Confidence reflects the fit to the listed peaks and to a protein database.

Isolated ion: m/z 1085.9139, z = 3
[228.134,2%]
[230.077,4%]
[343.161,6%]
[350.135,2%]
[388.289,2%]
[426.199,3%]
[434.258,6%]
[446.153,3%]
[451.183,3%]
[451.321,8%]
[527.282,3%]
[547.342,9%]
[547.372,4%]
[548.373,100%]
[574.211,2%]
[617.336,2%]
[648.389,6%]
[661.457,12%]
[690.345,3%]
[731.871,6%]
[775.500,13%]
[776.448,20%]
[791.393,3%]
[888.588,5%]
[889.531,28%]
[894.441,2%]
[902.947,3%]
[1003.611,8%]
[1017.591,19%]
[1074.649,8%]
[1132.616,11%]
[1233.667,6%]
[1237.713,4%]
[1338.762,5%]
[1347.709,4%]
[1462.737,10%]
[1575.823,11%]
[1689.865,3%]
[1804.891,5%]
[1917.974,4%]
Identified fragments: [(451.321, "y1"), (548.373, "y2"), (661.457, "y3"), (775.500, "y4"), (888.588, "y5"), (1003.611, "y6"), (1074.649, "y7"), (1237.713, "y8"), (1338.762, "y9"), (434.258, "b1"), (547.342, "b2"), (648.389, "b3"), (776.448, "b4"), (889.531, "b5"), (1017.591, "b6"), (1132.616, "b7"), (1233.667, "b8"), (1347.709, "b9"), (1462.737, "b10"), (1575.823, "b11"), (1689.865, "b12"), (1804.891, "b13"), (1917.974, "b14"), (228.134, "IN internal"), (230.077, "ND internal"), (343.161, "NDI internal"), (350.135, "YAD internal"), (446.153, "DTND internal"), (451.183, "TYAD internal")]
Leading candidate: (+304.21)-EITQIQDTNDINDITYADLNLPK(+304.21)
Conf.: 0.99
Mods: a TMTpro tag on the N-terminus and a TMTpro tag on K23; Elemental formula: C130[13C]14H233N31[15N]4O49; Error: +1.0 ppm; Backbone bonds with an ion: 22 of 22; Residues the ladder does not order: none

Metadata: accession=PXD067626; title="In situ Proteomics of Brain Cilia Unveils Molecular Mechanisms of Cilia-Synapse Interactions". Organism: Mus musculus. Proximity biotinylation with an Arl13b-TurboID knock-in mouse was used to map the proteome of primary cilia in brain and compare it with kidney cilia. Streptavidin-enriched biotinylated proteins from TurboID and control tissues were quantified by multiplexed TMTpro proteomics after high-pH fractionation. Recorded for this sample: extract: streptavidin-enriched biotinylated proteins. Proteins were digested with trypsin. The spectra were recorded with HCD fragmentation.